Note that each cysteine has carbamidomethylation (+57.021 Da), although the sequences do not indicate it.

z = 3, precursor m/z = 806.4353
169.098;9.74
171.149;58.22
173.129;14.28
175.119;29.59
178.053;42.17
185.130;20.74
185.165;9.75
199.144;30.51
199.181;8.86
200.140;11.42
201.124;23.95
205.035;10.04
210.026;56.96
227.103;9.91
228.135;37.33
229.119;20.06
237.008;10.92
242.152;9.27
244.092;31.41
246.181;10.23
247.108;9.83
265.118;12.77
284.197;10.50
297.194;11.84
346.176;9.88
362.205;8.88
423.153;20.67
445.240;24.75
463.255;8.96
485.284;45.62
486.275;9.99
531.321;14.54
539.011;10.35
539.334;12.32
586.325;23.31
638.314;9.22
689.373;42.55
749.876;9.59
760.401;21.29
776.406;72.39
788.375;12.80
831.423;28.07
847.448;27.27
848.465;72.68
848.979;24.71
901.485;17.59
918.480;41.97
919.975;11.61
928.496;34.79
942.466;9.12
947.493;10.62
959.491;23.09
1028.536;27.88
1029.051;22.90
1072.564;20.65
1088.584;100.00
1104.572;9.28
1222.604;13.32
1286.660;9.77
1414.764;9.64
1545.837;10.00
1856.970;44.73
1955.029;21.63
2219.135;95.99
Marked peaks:
* 171.149 = a2
* 199.144 = b2
* 200.140 = y3-17(2+)
* 362.205 = b3
* 445.240 = b4-18
* 463.255 = b4
* 531.321 = y4
* 586.325 = y10(2+)
* 760.401 = y6
* 831.423 = y7
* 848.465 = y15(2+)
* 919.975 = y16-17(2+)
* 928.496 = y16(2+)
* 942.466 = y8-17
* 959.491 = y8
* 1028.536 = y18(2+)
* 1072.564 = y9
* 1286.660 = y11
* 1414.764 = y12
* 1955.029 = y17
* 2219.135 = y19
Potential peptides: {"VVYTVCPALKDVIQANDDRLK": "confident"}
Calculated mass: 2416.2784 Da
Precursor error: +2.3 ppm
Bonds covered: 13 of 20
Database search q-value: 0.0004
Protein's organism: Saccharomyces cerevisiae

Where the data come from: The study covers Chlamydomonas reinhardtii and Saccharomyces cerevisiae. Yeast grown in full glucose medium, glass-bead lysis, GFP-Trap pull-down, on-bead trypsin digest, C18 stage tips; 30 cm C18 column, 90 min gradient, Q Exactive HF, data-dependent top15 HCD. Conditions of this sample: material: cell lysate; medium: full medium with 2% glucose; extract: GFP-Trap co-immunoprecipitation, on-bead tryptic digest. Digestion was done with trypsin. Instrument | Q Exactive HF. Processing: isotope clusters collapsed and converted to charge 1; other peaks left as measured.